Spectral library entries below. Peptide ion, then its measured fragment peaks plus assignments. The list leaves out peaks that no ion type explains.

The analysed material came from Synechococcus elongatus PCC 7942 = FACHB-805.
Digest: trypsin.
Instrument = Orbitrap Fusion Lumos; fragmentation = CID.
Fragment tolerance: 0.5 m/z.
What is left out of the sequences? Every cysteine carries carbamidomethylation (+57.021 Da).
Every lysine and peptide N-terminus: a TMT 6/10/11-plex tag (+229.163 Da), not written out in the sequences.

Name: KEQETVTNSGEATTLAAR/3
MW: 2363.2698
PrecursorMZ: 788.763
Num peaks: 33
358.80 19 b2++
430.33 10 y4
487.37 70 b4++
531.35 18 y5
537.98 100 b5++
632.43 27 y6
633.37 15 y6 13C
638.02 79 b7++
695.11 62 b8++
703.43 60 y7
704.44 17 y7 13C
738.54 57 b9++
758.12 15 b10-H2O++
767.03 34 b10++
782.89 96 prec-H2O+++
831.56 68 b11++
867.16 36 b12++
889.52 61 y9 or y17++
917.65 15 b13++
976.59 52 y10
977.51 36 y10 13C
1024.69 11 b15++
1074.59 13 b5
1075.66 9 b5 13C
1090.57 55 y11
1091.68 20 y11 13C
1173.69 22 b6
1174.70 17 b6 13C
1191.57 77 y12
1192.55 43 y12 13C
1290.69 17 y13
1291.73 9 y13 13C
1391.77 13 y14
ID confidence: 99%

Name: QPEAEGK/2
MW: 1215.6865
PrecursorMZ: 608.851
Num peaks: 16
330.27 23 a1
358.23 56 b1
359.23 11 b1 13C
376.28 10 y1
433.27 24 y2
434.30 6 y2 13C
544.36 7 y3-H2O
556.33 8 a3
562.45 9 y3
584.46 14 b3
599.54 61 prec-H2O++
633.44 16 y4
655.48 7 b4
784.44 11 b5
859.47 100 y6
860.47 39 y6 13C
ID confidence: 99%